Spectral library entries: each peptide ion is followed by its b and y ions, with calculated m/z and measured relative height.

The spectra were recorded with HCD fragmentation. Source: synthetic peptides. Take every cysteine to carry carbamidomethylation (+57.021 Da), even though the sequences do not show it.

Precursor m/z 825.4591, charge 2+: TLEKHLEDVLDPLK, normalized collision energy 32
147.113 211 y1
215.139 174 b2
260.197 107 y2
344.182 74 b3
357.250 999 y3
472.277 134 y4
483.748 26 b8^2
533.282 41 b9^2
585.361 59 y5
589.824 160 y10^2
609.336 46 b5
647.338 98 b11^2
653.872 100 y11^2
684.429 95 y6
695.864 24 b12^2
718.393 83 y12^2
722.420 141 b6
774.935 19 y13^2
799.456 75 y7
851.462 84 b7
928.499 153 y8
966.489 102 b8
1041.583 255 y9
1065.557 102 b9
1178.642 404 y10
1293.668 407 b11
1306.737 45 y11
1435.779 37 y12
1503.805 28 b13

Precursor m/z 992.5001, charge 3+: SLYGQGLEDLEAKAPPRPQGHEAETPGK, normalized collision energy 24
201.123 279 b2
301.187 861 y3
364.187 176 b3
402.235 209 y4
421.208 108 b4
549.267 167 b5
750.881 999 y14^2
786.400 470 y15^2
786.899 282 b15^2
848.415 119 b8
850.447 254 y16^2
885.966 436 y17^2
950.487 255 y18^2
963.442 120 b9
1007.029 273 y19^2
1064.543 320 y20^2
1129.064 473 y21^2
1185.606 131 y22^2
1214.117 869 y23^2
1278.146 105 y24^2
1287.633 265 b24^2
1306.650 646 y12
1306.657 646 y25^2
1338.157 225 b25^2
1388.188 244 y26^2
1475.738 275 b14

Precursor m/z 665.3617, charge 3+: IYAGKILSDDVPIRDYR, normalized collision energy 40
175.119 821 y1
277.155 187 b2
338.182 999 y2
410.227 86 y6^2
453.209 114 y3
459.761 404 y7^2
517.275 87 y8^2
618.304 92 y10^2
674.846 187 y11^2
731.388 148 y12^2
819.447 47 y6
823.947 129 y14^2
859.465 88 y15^2
1235.601 41 y10

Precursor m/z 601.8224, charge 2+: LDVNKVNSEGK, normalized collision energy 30
147.113 124 y1
204.134 489 y2
229.118 444 b2
328.187 110 b3
333.177 47 y3
381.211 57 y7^2
420.209 141 y4
438.233 302 y8^2
442.230 88 b4
487.767 999 y9^2
534.252 403 y5
545.280 669 y10^2
570.325 55 b5
633.320 704 y6
669.393 126 b6
761.415 389 y7
783.436 53 b7
870.468 27 b8
875.458 642 y8
974.527 305 y9
999.511 93 b9
1056.532 57 b10
1089.553 152 y10

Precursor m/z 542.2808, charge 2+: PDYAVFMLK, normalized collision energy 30
147.113 252 y1
213.087 850 b2
260.197 229 y2
376.150 261 b3
391.237 182 y3
447.187 222 b4
538.306 391 y4
546.256 133 b5
637.374 297 y5
693.324 196 b6
708.411 436 y6
824.365 90 b7
871.475 877 y7
937.449 11 b8
986.502 999 y8

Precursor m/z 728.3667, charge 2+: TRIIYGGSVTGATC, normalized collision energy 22
179.048 571 y1
258.156 38 b2
280.096 999 y2
351.133 91 y3
371.240 43 b3
408.155 200 y4
474.269 8 b9^2
484.324 323 b4
509.202 376 y5
524.793 36 b10^2
553.304 63 b11^2
588.822 229 b12^2
608.271 59 y6
639.346 434 b13^2
647.388 259 b5
695.303 32 y7
704.409 52 b6
752.324 39 y8
761.430 43 b7
809.346 141 y9
848.462 80 b8
947.531 400 b9
972.409 207 y10
1048.579 310 b10
1085.493 25 y11
1105.600 126 b11
1176.637 694 b12
1198.577 22 y12
1277.685 364 b13

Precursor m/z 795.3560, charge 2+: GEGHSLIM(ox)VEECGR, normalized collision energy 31
175.119 379 y1
232.140 150 y2
381.152 999 b4
392.171 487 y3
468.184 971 b5
521.214 500 y4
535.253 114 b10^2
581.268 852 b6
650.256 632 y5
673.813 429 y11^2
694.352 659 b7
702.324 536 y12^2
749.325 673 y6
841.387 159 b8
896.360 832 y7
1009.444 956 y8
1122.528 513 y9
1209.560 857 y10

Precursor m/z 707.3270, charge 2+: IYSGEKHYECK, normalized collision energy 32
147.113 108 y1
277.155 294 b2
307.143 522 y2
364.187 59 b3
432.705 23 y6^2
436.186 116 y3
525.737 107 y8^2
550.251 23 b5
554.259 44 b9^2
569.253 756 y9^2
599.249 270 y4
634.274 59 b10^2
650.785 840 y10^2
678.346 39 b6
736.308 373 y5
815.405 22 b7
864.403 169 y6
978.468 87 b8
993.446 41 y7
1050.467 183 y8
1107.510 168 b9
1137.499 999 y9
1267.541 46 b10
1300.563 169 y10

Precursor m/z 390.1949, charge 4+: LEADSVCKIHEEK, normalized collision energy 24
147.113 107 y1
243.134 219 b2
276.155 61 y2
315.160 43 y7^3
328.174 28 y5^2
348.183 48 y8^3
377.194 176 y9^3
405.198 38 y3
415.536 95 y10^3
428.208 50 b11^3
429.198 49 b4
439.215 999 y11^3
471.222 33 b12^3
472.237 665 y7^2
482.229 307 y12^3
516.230 73 b5
521.771 193 y8^2
542.257 94 y4
565.287 462 y9^2
622.801 346 y10^2
655.341 40 y5
658.319 55 y11^2